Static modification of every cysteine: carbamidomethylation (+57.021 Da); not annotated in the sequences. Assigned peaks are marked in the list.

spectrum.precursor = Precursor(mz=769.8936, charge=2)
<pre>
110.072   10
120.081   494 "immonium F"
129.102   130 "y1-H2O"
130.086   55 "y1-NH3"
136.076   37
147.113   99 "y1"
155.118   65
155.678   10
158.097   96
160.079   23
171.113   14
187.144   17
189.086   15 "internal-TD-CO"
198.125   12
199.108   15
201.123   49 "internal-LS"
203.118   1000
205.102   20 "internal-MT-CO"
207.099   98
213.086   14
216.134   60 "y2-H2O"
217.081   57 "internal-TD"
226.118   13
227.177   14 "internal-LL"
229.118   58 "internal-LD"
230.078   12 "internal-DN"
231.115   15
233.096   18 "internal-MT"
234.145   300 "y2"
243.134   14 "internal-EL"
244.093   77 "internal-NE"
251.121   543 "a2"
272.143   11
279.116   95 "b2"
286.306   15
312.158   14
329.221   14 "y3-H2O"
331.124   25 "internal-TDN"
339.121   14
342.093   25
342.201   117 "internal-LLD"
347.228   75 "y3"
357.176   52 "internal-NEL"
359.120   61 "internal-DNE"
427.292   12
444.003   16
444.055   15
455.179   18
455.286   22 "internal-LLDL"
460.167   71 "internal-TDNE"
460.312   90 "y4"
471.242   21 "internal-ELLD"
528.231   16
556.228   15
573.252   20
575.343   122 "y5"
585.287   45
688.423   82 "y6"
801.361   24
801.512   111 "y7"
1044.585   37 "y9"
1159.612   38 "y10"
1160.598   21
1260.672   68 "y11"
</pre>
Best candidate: FMTDNELLDLLSK (prob. 0.99)
Chemical formula: C68H111N15O23S; Mass error: +1.9 ppm

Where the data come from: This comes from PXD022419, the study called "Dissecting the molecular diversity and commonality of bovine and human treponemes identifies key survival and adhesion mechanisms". Experimental condition: material: cell pellet. The sample was digested using trypsin. Recorded on Q Exactive.